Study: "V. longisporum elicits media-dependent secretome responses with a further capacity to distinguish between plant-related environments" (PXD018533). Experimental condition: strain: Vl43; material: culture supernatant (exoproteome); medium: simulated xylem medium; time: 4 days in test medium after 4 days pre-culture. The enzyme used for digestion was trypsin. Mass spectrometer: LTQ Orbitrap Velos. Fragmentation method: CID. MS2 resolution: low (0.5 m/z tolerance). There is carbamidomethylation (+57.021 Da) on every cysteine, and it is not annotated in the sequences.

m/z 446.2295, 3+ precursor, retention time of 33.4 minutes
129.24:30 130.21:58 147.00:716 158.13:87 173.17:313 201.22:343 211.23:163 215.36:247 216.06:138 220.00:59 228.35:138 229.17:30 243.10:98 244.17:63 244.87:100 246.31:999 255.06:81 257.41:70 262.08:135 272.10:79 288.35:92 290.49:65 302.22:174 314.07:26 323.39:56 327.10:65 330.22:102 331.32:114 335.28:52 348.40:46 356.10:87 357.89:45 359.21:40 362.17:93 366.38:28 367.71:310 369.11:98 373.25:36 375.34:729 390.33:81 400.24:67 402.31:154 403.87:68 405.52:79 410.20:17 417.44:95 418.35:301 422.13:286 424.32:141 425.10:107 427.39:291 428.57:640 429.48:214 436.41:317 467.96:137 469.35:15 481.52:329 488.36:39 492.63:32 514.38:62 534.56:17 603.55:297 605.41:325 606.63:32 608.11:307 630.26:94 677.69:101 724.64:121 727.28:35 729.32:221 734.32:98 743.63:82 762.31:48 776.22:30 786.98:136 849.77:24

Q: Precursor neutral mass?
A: 1335.667 Da, calculated as (m/z − 1.00728) × 3.

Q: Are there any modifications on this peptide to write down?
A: No modifications to list.

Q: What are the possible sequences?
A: SKEFIEDIEAR (99%)

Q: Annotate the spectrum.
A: 173.17 is b3^2 | 244.87 is y4^2 | 246.31 is y2 | 302.22 is y5^2 | 367.71 is b6^2 | 375.34 is y3 | 488.36 is y4 | 603.55 is y5 | 605.41 is b5

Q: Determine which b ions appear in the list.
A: b3, b5 and b6.

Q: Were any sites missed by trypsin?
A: Cleavage did not occur after K2; the total is 1.

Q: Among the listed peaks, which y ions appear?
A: y2, y3, y4 and y5.

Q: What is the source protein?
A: FAD-binding PCMH-type domain-containing protein (BN1708_008253, A0A0G4N237), residues 444 to 454.